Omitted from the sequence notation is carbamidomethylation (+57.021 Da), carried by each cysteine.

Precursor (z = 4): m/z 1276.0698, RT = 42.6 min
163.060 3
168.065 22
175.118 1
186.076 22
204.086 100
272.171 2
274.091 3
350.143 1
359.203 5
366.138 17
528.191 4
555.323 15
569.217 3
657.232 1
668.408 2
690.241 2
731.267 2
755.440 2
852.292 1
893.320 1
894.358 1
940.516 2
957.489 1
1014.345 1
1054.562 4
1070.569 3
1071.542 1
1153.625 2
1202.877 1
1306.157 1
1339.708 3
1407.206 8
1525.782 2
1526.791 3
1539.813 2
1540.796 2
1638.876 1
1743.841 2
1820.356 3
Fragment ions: -
First choice: none found

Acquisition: The enzyme used for digestion was trypsin. The spectra were recorded with HCD fragmentation.